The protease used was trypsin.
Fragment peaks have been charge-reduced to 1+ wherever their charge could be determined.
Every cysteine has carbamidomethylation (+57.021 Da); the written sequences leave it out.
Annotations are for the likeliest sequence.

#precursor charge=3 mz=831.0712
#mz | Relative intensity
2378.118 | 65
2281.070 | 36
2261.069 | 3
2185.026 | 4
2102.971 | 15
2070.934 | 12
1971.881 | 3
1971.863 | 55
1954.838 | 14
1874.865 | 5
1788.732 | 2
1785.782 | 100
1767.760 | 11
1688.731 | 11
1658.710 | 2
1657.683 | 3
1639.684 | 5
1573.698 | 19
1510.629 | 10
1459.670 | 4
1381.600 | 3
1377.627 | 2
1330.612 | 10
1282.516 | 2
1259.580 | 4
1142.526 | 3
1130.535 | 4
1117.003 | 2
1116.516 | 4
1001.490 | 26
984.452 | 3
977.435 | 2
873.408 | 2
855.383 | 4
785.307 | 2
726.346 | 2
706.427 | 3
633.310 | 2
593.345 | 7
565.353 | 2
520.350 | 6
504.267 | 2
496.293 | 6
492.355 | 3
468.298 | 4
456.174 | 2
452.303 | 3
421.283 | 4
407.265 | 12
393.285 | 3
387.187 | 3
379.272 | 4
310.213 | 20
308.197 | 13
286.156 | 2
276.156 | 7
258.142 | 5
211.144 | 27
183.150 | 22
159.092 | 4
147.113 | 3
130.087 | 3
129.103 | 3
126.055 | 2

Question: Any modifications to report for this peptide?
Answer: None to report.

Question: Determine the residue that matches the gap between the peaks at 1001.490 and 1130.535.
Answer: The gap amounts to 129.045; the matching residue is glutamate (E) at residue mass 129.043.

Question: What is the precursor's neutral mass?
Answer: The value is 2490.192 Da, the product of (m/z − 1.00728) and 3.

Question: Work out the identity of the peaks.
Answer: 147.113 -> y1, 276.156 -> y2, 504.267 -> y4, 633.310 -> y5, 1001.490 -> y8, 1130.535 -> y9, 1259.580 -> y10, 1330.612 -> y11, 1459.670 -> y12, 1573.698 -> y13, 1688.731 -> y14, 1785.782 -> y15, 1971.863 -> y16, 2070.934 -> y17, 2281.070 -> y19, 2378.118 -> y20, 211.144 -> b2, 308.197 -> b3, 421.283 -> b4, 520.350 -> b5, 706.427 -> b6, 129.103 -> y1-H2O, 130.087 -> y1-NH3, 258.142 -> y2-H2O, 387.187 -> y3-H2O, 1767.760 -> y15-H2O, 1954.838 -> y16-NH3, 977.435 -> y16-H2O²⁺, 183.150 -> a2, 393.285 -> a4, 492.355 -> a5, 286.156 -> internal-VW, 310.213 -> internal-PLV, 407.265 -> internal-PPLV, 456.174 -> internal-PDNE, 496.293 -> internal-PLVW, 593.345 -> internal-PPLVW, 726.346 -> internal-PRDEVE, 159.092 -> immonium W

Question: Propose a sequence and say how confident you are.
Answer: LPPLVWPDNEAEEPRDEVEEK (very high, 99%)

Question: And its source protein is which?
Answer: Malectin-B (LOC113506174, A0A7E5WVG6, Trichoplusia ni), residues 201 to 221.

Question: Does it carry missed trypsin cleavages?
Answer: 1 found, after R15.

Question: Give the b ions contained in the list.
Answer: b2, b3, b4, b5 and b6.